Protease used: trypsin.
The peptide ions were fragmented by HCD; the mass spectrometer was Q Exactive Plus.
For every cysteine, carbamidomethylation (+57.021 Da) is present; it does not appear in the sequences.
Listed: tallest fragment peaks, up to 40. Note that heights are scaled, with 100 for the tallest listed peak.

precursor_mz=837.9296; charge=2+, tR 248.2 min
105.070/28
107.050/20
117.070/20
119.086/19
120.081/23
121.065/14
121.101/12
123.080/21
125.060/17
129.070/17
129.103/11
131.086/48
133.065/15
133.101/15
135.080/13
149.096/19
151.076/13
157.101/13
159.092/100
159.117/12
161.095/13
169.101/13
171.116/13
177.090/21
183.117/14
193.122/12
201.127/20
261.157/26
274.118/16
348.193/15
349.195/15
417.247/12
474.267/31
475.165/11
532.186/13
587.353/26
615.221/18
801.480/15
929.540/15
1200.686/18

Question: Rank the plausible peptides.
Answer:
* [Acetyl]-MDWGTLQTILGGVNK [0.99]

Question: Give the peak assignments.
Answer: y1-H2O+ 129.103, Imm-W 159.092, y2+ 261.157, y4+ 417.247, y5+ 474.267, b3+ 475.165, b4+ 532.186, y6+ 587.353, b5-H2O+ 615.221, y8+ 801.480, y9+ 929.540, y12+ 1200.686